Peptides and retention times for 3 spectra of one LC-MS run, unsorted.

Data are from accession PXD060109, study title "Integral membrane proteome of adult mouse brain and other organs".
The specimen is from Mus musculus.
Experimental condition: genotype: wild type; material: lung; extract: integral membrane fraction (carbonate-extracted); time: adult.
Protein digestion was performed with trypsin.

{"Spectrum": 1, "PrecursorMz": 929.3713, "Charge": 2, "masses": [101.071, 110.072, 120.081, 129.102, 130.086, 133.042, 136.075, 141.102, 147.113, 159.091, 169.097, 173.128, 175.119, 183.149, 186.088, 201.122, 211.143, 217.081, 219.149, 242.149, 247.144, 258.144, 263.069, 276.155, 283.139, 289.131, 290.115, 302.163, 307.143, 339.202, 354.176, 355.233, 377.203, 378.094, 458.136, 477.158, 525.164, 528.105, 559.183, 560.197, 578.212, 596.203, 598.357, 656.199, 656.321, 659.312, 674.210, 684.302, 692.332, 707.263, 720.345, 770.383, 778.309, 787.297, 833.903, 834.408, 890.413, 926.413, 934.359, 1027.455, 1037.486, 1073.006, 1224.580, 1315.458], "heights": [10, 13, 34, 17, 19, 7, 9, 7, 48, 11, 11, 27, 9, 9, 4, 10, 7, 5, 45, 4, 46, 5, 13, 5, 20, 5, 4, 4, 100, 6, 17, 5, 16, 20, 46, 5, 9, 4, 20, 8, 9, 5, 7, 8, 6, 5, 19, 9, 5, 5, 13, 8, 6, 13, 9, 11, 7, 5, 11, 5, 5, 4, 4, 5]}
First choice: TVM[Oxidation]DDFAQFLDTC[Trioxidation]C[Carbamidomethyl]K (90%)
Annotation: 307.143 -> y2, 147.113 -> y1, 458.136 -> y3, 120.081 -> imm F, 173.128 -> a2, 378.094 -> int. M[Oxidation]DD, 559.183 -> y4, 674.210 -> y5, 130.086 -> y1-NH3, 129.102 -> y1-H2O, 787.297 -> y6, 263.069 -> int. M[Oxidation]D, 934.359 -> y7, 101.071 -> imm Q, 201.122 -> b2, 578.212 -> b5, 525.164 -> int. M[Oxidation]DDF, 560.197 -> b5-H2O, 656.199 -> y5-H2O, 133.042 -> imm C(cam), 778.309 -> b7-H2O, 707.263 -> b6-H2O, 289.131 -> y2-H2O, 217.081 -> int. DT, 528.105 -> int. DTC[Trioxidation]C[Carbamidomethyl], 290.115 -> y2-NH3
RT: 125.2 min

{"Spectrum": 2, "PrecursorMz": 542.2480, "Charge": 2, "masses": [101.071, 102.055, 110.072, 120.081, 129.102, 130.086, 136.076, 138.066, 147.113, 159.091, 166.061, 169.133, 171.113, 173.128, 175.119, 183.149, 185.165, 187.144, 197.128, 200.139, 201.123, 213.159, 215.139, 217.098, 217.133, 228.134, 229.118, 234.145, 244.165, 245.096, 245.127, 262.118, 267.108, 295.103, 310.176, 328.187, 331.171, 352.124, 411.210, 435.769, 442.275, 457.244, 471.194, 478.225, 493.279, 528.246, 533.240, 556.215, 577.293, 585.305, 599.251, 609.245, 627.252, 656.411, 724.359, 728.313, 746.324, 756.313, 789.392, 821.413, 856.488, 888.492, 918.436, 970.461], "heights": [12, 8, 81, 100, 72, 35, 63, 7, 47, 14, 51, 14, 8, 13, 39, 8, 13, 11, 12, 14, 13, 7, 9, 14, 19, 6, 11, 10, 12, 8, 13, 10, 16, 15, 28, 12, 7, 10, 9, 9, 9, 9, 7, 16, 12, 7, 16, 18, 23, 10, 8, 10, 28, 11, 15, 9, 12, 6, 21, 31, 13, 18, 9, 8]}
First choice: [Formyl]-HEGFGAFYK (90%)
Annotation: 120.081 -> imm F, 110.072 -> imm H, 129.102 -> y1-H2O, 136.076 -> imm Y, 166.061 -> b1, 147.113 -> y1, 130.086 -> y1-NH3, 310.176 -> y2, 627.252 -> b6, 789.392 -> y7, 556.215 -> b5, 267.108 -> a2, 533.240 -> prec-H2O^2, 295.103 -> b2, 352.124 -> b3, 609.245 -> b6-H2O, 262.118 -> int. GFG, 585.305 -> y5, 918.436 -> y8, 457.244 -> y3, 102.055 -> imm E, 138.066 -> a1, 756.313 -> b7-H2O
RT: 81.4 min

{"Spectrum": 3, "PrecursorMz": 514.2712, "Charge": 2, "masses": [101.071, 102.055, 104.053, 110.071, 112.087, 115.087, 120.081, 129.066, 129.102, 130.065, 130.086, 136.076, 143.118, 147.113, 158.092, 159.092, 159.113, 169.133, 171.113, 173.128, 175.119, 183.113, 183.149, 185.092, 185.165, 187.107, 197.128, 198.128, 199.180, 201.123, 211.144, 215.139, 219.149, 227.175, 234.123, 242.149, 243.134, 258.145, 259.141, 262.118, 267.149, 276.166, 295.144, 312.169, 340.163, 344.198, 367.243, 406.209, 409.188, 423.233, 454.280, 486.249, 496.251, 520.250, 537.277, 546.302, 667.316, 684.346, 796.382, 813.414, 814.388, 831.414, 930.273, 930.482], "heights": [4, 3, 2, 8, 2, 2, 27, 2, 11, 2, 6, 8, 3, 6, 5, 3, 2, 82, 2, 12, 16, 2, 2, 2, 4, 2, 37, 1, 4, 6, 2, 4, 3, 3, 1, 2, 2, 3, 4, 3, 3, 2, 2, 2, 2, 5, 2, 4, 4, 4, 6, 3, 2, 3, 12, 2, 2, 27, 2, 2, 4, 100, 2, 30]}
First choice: PVFFNFTR (99%)
Annotation: 831.414 -> y6, 169.133 -> a2, 197.128 -> b2, 930.482 -> y7, 684.346 -> y5, 120.081 -> imm F, 175.119 -> y1, 537.277 -> y4, 344.198 -> b3, 158.092 -> y1-NH3, 259.141 -> y2-NH3, 423.233 -> y3, 409.188 -> int. FFN, 406.209 -> y3-NH3, 814.388 -> y6-NH3, 267.149 -> int. FF-CO, 262.118 -> int. FN, 520.250 -> y4-NH3, 276.166 -> y2, 295.144 -> int. FF, 667.316 -> y5-NH3, 112.087 -> imm R-NH3, 234.123 -> int. FN-CO
RT: 106.7 min